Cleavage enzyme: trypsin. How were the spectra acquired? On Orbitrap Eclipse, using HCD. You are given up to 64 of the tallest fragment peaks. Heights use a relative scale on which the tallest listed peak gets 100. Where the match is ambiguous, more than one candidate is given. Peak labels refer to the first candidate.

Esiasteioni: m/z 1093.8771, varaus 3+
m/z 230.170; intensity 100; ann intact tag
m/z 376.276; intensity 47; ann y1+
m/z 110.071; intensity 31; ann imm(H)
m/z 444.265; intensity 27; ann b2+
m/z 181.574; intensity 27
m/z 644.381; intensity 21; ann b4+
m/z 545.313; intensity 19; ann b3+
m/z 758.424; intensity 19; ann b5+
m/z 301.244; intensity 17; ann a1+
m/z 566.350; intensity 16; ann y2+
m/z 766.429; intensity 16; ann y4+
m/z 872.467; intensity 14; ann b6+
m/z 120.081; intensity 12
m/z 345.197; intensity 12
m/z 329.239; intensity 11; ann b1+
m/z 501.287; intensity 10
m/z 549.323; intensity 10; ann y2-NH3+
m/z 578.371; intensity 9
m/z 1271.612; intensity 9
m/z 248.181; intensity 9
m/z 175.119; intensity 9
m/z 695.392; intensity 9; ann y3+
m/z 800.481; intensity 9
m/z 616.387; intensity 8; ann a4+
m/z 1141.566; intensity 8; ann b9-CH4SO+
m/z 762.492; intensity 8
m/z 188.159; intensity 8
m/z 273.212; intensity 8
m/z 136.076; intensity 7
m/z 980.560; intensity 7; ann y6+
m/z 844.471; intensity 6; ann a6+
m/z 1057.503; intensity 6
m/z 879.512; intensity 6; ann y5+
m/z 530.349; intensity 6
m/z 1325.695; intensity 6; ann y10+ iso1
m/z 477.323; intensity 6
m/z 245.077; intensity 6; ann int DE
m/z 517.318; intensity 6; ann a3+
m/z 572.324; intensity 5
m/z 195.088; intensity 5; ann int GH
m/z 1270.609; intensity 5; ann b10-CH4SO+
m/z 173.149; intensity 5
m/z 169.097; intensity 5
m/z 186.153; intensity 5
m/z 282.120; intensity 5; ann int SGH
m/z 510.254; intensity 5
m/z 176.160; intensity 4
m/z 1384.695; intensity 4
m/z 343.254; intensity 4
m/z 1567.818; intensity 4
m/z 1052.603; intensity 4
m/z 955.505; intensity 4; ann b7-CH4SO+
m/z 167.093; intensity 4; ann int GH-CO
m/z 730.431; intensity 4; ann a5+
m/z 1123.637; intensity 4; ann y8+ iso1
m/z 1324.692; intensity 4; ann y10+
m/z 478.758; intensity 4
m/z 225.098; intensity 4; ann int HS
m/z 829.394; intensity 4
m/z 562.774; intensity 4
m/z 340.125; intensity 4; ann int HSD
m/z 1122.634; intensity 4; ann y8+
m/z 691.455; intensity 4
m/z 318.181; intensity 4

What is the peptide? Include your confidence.
1. (tmt)-VDTVNNM(ox)ADELINSGHSDAATIAEW(kyn)K(tmt) (high)

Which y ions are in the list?
y1, y2, y3, y4, y5, y6, y8 and y10.

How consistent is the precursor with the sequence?
The calculated value is m/z 1093.8783, and the resulting error is -1.1 ppm.

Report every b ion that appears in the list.
b1, b2, b3, b4, b5 and b6.

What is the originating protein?
Spectrin beta chain, non-erythrocytic 1 (Sptbn1, Q62261), residues 1755 to 1780.